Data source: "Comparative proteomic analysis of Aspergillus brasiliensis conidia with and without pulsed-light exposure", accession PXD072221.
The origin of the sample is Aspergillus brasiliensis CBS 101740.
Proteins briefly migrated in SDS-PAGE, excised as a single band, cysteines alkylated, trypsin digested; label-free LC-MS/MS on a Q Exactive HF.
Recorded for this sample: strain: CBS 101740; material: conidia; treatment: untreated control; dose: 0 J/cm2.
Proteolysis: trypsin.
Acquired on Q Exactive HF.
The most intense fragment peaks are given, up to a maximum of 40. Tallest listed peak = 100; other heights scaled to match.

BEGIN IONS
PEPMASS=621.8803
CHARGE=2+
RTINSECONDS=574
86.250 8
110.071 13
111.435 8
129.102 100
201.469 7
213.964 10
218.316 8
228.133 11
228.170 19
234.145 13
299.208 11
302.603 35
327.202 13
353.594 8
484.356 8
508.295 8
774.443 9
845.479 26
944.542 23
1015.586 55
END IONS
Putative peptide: VKAVAVIRGDSK (confidence 0.90)
Calculated monoisotopic mass: 1241.7456 Da
Error: +0.4 ppm
Explained intensity: 67%
Bond coverage: 5 of 11
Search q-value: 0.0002
Peak assignments: y1-H2O 129.102, b2 228.170, y2 234.145, b3 299.208, y10²⁺ 508.295, y7 774.443, y8 845.479, y9 944.542, y10 1015.586